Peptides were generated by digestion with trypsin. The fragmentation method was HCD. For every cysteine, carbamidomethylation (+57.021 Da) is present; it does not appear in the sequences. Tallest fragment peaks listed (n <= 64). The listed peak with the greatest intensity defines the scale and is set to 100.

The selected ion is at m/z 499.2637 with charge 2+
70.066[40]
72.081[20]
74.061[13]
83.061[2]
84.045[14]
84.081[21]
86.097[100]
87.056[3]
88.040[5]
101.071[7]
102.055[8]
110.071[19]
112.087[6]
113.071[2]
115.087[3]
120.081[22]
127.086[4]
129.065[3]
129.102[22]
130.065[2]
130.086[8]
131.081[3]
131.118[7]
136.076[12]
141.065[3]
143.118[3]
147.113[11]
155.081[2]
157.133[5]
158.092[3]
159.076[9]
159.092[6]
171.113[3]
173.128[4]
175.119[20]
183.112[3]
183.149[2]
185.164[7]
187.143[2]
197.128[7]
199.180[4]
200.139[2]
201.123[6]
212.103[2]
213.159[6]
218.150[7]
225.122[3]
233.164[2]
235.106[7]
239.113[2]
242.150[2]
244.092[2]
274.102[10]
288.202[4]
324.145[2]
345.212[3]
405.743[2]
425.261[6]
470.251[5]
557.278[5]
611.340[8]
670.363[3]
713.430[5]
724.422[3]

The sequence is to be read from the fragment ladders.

The precursor sits at m/z 499.2637 with charge 2+, so the neutral mass is 996.513 Da.

From the C-terminus, the y series, with water plus one proton (19.018) as its origin:
y1 175.119: +156.101 = R
y2 288.202: +113.083 = L/I
y3 425.261: +137.059 = H
y4 611.340: +186.079 = W
y5 724.422: +113.082 = L/I
Whole peptide (MH+) minus the last y ion: 273.10 = a gap (could be C(+57.02) + L/I, or S + W, in either order)

The b series is read from the N-terminus and starts from a proton (1.007):
b2 159.076: +158.069 = a gap (could be A + S, or G + T, in either order)
b3 274.102: +115.026 = D

The steps fix [158.069]DLWHLR, where a mass stands for residues that they leave open. Any L could be I.

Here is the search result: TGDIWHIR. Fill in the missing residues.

158.069: TG, 158.069 by calculation
The peptide's calculated mass is 996.514 Da.

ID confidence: confident, 99%
Annotation: y1 175.119; y2 288.202; y3 425.261; y4 611.340; y5 724.422; b2 159.076; b3 274.102; y1-NH3 158.092; b2-H2O 141.065; a1 74.061; a2 131.081; immonium L/I 86.097; immonium D 88.040; immonium H 110.071; immonium R-NH3 112.087; immonium W 159.092